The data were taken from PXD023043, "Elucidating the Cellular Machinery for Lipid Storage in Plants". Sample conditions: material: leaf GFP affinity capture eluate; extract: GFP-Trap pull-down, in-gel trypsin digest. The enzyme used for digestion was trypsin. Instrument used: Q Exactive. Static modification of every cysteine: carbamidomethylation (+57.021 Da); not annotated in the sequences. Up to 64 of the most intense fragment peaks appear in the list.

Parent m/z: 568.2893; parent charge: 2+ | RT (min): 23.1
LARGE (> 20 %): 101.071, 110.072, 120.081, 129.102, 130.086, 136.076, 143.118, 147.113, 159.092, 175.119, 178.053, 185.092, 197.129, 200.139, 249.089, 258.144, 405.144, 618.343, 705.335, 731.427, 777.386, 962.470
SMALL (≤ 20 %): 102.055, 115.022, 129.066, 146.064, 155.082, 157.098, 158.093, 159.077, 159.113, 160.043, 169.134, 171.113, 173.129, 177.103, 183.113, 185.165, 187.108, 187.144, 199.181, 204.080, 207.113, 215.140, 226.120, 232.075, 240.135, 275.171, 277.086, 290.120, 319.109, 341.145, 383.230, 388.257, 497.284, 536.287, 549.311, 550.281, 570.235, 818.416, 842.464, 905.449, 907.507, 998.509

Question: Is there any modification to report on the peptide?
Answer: Yes, the peptide has oxidation on M1.

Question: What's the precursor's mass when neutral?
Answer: 1134.564 Da, from (m/z − 1.00728) × 2.

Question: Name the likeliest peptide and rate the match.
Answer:
1) M(ox)EQLTELQK (very strong)

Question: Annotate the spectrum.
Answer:
147.11 y1
275.17 y2
388.26 y3
618.34 y5
731.43 y6
277.09 b2
405.14 b3
129.10 y1-H2O
130.09 y1-NH3
258.14 y2-NH3
842.46 y7-NH3
341.15 b3-CH4SO
249.09 a2
536.29 p-CH4SO(2+)
101.07 immonium Q
102.06 immonium E

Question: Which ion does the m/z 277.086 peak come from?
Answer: You are looking at b2 at m/z 277.086, which corresponds to the first 2 residues (ME), charge 1+.

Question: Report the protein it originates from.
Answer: Protein TIC110, chloroplastic (LOC104236906, A0A1U7XRZ6, Nicotiana sylvestris), residues 666 to 674; it is shared, with other genes numbering 5.

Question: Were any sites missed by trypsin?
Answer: No, none.

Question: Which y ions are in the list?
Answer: y1, y2, y3, y5 and y6.